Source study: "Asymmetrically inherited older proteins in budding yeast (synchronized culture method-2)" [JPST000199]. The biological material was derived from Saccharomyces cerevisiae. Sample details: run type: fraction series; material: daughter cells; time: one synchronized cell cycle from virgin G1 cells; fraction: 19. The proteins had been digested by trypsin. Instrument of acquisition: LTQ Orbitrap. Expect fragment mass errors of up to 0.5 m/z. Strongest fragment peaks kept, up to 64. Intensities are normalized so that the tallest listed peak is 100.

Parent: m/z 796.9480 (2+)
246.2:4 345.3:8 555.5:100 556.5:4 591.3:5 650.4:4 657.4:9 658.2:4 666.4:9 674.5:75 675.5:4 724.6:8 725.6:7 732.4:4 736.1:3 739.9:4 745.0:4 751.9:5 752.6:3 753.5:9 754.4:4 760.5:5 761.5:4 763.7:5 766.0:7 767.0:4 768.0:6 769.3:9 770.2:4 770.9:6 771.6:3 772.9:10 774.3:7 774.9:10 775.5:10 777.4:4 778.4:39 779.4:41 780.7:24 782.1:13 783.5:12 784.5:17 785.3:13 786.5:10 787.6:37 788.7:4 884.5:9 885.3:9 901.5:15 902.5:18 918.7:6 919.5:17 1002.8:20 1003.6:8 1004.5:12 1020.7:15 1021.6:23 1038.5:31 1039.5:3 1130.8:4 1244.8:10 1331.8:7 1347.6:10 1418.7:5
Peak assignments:
b5	591.3
y6-NH3 or y12-H2O++	657.4
y12++	666.4
y6	674.5
a7	778.4
y7	787.6
y7 isotope	788.7
y8-NH3	884.5
b8-H2O or y8	901.5
b8-NH3	902.5
b8	919.5
y9	1002.8
y9 isotope	1003.6
a9	1004.5
y10	1130.8
y11	1244.8
y12	1331.8
Suggested sequence: NFSNQTNILPIVAR[Label:13C(6)]
Reliability: 98%
Competing matches: n/a
Elemental formula: C64[13C]6H115N21O21 | Calculated monoisotopic mass: 1591.8778 Da | Mass error: +2.3 ppm | Explained intensity: 37% | Precursor neutral mass: 1591.881 Da